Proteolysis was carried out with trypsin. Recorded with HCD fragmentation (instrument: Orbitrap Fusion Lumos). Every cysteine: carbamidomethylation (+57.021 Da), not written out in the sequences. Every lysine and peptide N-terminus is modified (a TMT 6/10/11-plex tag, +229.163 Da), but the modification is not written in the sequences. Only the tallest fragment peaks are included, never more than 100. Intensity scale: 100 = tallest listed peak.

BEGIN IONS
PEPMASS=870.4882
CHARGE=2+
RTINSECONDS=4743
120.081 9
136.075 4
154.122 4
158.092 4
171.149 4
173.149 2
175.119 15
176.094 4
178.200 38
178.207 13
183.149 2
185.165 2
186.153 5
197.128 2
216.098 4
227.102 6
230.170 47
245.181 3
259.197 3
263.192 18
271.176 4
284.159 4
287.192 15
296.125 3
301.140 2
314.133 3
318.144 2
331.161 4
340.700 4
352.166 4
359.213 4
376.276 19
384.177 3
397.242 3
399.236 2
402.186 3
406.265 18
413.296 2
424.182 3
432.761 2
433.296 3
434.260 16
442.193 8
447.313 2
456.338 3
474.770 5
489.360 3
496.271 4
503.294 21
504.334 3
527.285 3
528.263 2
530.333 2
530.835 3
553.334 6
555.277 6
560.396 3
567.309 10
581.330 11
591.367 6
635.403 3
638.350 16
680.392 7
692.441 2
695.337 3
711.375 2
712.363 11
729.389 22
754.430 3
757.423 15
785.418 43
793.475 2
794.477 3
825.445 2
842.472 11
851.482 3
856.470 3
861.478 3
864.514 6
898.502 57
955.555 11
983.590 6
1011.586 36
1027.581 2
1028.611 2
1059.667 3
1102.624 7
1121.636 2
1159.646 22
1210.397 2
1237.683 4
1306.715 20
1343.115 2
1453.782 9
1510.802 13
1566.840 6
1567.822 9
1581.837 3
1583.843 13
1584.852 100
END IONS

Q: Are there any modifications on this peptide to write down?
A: No modifications to list.

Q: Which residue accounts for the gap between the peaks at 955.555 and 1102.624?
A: With a residue mass of 147.068, phenylalanine (F) matches the gap of 147.069.

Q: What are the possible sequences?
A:
1) GFFGFLLPESQIR, 0.99

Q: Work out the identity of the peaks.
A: {"Imm-F": 120.081, "y1-NH3": 158.092, "y1": 175.119, "internal SQ": 216.098, "internal PE": 227.102, "cleaved tag": 230.170, "a1": 259.197, "y2-NH3": 271.176, "b1": 287.192, "internal PES-H2O": 296.125, "internal PES": 314.133, "internal FFG": 352.166, "y3-NH3": 399.236, "a2": 406.265, "b2": 434.260, "internal PESQ": 442.193, "y4": 503.294, "a3": 553.334, "internal PESQI": 555.277, "b3": 581.330, "b4": 638.350, "y6-H2O": 711.375, "y6-NH3": 712.363, "y6": 729.389, "a5": 757.423, "b5": 785.418, "y7-NH3": 825.445, "y7": 842.472, "precursor-H2O++": 861.478, "b6": 898.502, "y8": 955.555, "a7": 983.590, "b7": 1011.586, "y9": 1102.624, "y10": 1159.646, "b9": 1237.683, "y11": 1306.715, "y12": 1453.782}

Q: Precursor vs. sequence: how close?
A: Calculation gives m/z 870.4877, hence an error of +0.5 ppm.

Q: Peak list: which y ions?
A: y1, y4, y6, y7, y8, y9, y10, y11 and y12.

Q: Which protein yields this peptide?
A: Carboxypeptidase B (Cpb1, B2RS76), residues 381 to 393.